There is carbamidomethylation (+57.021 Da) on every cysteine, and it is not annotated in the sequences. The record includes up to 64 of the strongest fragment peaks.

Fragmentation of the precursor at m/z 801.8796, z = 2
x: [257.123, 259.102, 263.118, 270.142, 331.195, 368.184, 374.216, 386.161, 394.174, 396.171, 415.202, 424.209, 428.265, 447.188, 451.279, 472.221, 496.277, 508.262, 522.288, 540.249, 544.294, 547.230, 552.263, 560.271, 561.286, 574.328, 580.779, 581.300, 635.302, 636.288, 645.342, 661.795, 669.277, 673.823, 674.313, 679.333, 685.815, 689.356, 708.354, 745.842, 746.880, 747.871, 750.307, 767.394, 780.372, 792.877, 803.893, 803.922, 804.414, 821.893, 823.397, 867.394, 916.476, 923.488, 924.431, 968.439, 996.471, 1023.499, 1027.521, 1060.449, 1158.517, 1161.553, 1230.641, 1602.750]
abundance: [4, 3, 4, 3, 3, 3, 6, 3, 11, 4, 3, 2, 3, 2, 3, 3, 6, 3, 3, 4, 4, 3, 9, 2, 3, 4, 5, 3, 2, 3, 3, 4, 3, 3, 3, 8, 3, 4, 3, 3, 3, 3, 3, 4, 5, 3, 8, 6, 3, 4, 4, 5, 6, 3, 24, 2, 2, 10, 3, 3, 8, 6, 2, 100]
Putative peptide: GQAWHVGSWSLCSK
Certainty: very high
Mods: only the fixed ones | Elemental formula: C71H103N21O20S | Monoisotopic mass: 1601.7409 Da | Precursor error: +2.3 ppm | Intensity explained: 50% | Cleavages seen: 7 of 13 | Protein match: Papilin (Papln, Q9EPX2) | Position in protein: 486-499 | Precursor neutral mass: 1601.745 Da
Ion assignments:
mz,ion
257.123,b(3)+
394.174,y(3)+
540.249,b(10)-NH3++
580.779,y(10)++
673.823,y(11)++
679.333,b(6)+
780.372,y(6)+
792.877,prec-H2O++
823.397,b(8)+
867.394,y(7)+
924.431,y(8)+
1023.499,y(9)+
1602.750,prec+

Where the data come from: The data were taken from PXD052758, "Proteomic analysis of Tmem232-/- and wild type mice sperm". The sample was obtained from Mus musculus. Experimental condition: material: sperm from caudal epididymis; time: 8 weeks old; multiplexed genotypes: Tmem232 knockout and wild type. The proteins had been digested by trypsin. The experiment used timsTOF Pro as its mass spectrometer. Fragment m/z values are singly charged equivalents where a charge could be assigned, and as recorded otherwise.